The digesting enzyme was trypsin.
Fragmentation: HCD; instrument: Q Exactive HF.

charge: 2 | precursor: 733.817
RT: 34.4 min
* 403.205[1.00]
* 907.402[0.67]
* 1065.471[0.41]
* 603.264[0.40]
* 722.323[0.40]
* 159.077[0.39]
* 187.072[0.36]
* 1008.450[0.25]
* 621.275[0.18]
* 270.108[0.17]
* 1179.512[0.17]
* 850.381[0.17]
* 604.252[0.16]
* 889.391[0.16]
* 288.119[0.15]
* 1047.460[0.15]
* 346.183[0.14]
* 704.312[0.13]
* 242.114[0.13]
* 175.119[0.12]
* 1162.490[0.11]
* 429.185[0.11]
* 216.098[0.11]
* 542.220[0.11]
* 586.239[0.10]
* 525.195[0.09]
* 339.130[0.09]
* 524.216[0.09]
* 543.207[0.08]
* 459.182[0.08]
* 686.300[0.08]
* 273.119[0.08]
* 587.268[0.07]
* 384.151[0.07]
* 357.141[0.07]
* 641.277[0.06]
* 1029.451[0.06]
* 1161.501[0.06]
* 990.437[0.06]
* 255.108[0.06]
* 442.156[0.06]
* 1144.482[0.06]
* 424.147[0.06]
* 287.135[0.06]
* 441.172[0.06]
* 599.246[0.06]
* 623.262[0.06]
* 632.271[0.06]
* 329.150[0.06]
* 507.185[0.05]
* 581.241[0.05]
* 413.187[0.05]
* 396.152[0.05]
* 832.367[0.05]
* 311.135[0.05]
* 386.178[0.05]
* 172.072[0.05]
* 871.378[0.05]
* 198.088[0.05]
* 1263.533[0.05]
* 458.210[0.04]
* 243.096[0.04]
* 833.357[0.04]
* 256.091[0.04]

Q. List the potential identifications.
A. DATNGTGQTW[+31.9898]GGNR
Confidence in the match: fairly confident

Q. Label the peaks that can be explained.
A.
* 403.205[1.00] y(4)
* 907.402[0.67] y(8)
* 1065.471[0.41] y(10)
* 603.264[0.40] unknown
* 722.323[0.40] y(6)
* 159.077[0.39] a(2)
* 187.072[0.36] b(2)
* 1008.450[0.25] y(9)
* 621.275[0.18] y(5)
* 270.108[0.17] b(3)-H2O
* 1179.512[0.17] y(11)
* 850.381[0.17] y(7)
* 604.252[0.16] y(5)-NH3
* 889.391[0.16] y(8)-H2O
* 288.119[0.15] b(3)
* 1047.460[0.15] y(10)-H2O
* 346.183[0.14] y(3)
* 704.312[0.13] y(6)-H2O
* 242.114[0.13] unknown
* 175.119[0.12] y(1)
* 1162.490[0.11] y(11)-NH3
* 429.185[0.11] unknown
* 216.098[0.11] int TN
* 542.220[0.11] b(6)-H2O
* 586.239[0.10] unknown
* 525.195[0.09] unknown
* 339.130[0.09] unknown
* 524.216[0.09] unknown
* 543.207[0.08] b(6)-NH3
* 459.182[0.08] b(5)
* 686.300[0.08] unknown
* 273.119[0.08] int TNG
* 587.268[0.07] unknown
* 384.151[0.07] b(4)-H2O
* 357.141[0.07] unknown
* 641.277[0.06] unknown
* 1029.451[0.06] unknown
* 1161.501[0.06] y(11)-H2O
* 990.437[0.06] y(9)-H2O
* 255.108[0.06] int TNG-H2O
* 442.156[0.06] b(5)-NH3
* 1144.482[0.06] unknown
* 424.147[0.06] unknown
* 287.135[0.06] int ATN
* 441.172[0.06] b(5)-H2O
* 599.246[0.06] b(7)-H2O
* 623.262[0.06] unknown
* 632.271[0.06] y(12)-NH3²⁺
* 329.150[0.06] unknown
* 507.185[0.05] unknown
* 581.241[0.05] unknown
* 413.187[0.05] unknown
* 396.152[0.05] unknown
* 832.367[0.05] y(7)-H2O
* 311.135[0.05] unknown
* 386.178[0.05] y(4)-NH3
* 172.072[0.05] int NG
* 871.378[0.05] unknown
* 198.088[0.05] int TN-H2O
* 1263.533[0.05] y(12)-NH3
* 458.210[0.04] unknown
* 243.096[0.04] unknown
* 833.357[0.04] y(7)-NH3
* 256.091[0.04] unknown

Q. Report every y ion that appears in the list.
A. y1, y3, y4, y5, y6, y7, y8, y9, y10 and y11.

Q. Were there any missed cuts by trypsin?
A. No missed cleavages.

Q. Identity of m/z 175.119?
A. It is y(1) at m/z 175.119: the last residue (R), charge 1+.